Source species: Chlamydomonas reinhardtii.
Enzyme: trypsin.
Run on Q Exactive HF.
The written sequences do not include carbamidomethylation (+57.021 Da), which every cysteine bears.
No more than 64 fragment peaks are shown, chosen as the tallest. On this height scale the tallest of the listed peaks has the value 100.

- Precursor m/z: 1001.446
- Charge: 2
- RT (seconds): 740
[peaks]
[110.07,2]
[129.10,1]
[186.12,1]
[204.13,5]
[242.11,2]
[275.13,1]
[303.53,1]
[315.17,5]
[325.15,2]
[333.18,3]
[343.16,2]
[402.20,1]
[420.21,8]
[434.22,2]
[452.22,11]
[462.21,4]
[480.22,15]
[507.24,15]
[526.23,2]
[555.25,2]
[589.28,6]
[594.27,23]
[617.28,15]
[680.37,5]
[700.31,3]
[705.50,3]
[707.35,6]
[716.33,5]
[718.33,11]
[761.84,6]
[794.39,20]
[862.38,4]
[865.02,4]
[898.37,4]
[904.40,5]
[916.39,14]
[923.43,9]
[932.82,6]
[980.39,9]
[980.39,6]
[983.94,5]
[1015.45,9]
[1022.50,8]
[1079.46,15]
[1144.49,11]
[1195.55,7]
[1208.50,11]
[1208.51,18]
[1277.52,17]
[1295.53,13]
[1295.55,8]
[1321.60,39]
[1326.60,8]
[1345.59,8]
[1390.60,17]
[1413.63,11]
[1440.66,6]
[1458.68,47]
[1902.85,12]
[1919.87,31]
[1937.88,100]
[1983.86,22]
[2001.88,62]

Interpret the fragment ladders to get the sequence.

Precursor (2+) at m/z 1001.446: neutral mass 2000.877 Da.

Stepping through the y ions from the C-terminus, beginning from water plus a proton (19.018):
y2 204.13: +185.11 = a gap consistent with G + K
y3 333.18: +129.05 = E
y4 420.21: +87.03 = S
y5 507.24: +87.03 = S
y6 594.27: +87.03 = S
y7 707.35: +113.08 = L/I
y8 794.39: +87.04 = S
y9 923.43: +129.04 = E
y10 1022.50: +99.07 = V
Remainder from the last y ion to MH+: 979.38 = residues not identified by this step

Reading the b ions from the N-terminus, with a proton (1.007) as the start:
b? 242.11: +241.10 = residues not identified by this step
b? 343.16: +101.05 = T
b? 480.22: +137.06 = H
b? 617.28: +137.06 = H
b? 718.33: +101.05 = T
b? 980.39: +262.06 = a gap consistent with D + M(+15.99)
b? 1079.46: +99.07 = V
b? 1208.50: +129.04 = E
b? 1295.53: +87.03 = S

These singly charged ions give only part of the sequence: [gap 241.10]THHT[gap 262.06]VESLSSSE[gap 185.11]. Each L may be isoleucine.

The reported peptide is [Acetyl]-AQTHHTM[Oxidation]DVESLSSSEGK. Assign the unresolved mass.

- [Acetyl]-AQ: calculated 241.106, observed 241.10
- M[Oxidation]D: calculated 262.062, observed 262.06
- GK: calculated 185.116, observed 185.11
The peptide's calculated mass is 2000.875 Da.

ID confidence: 99%
Matched peaks:
precursor: 2001.88
y14-CH4SO: 1458.68
y6: 594.27
y8: 794.39
b11-H2O: 1277.52
b12-H2O: 1390.60
b9: 1079.46
b5: 617.28
y5: 507.24
b4: 480.22
b8-CH4SO: 916.39
b11: 1295.53
b10: 1208.50
a4: 452.22
b6: 718.33
y9: 923.43
b8: 980.39
y4: 420.21
y10: 1022.50
y7: 707.35
y14^2: 761.84
a5: 589.28
y2: 204.13
a3: 315.17
b4-H2O: 462.21
y3: 333.18
b3: 343.16
b2: 242.11
immonium H: 110.07
b3-H2O: 325.15
y1-H2O: 129.10
y4-H2O: 402.20
y2-H2O: 186.12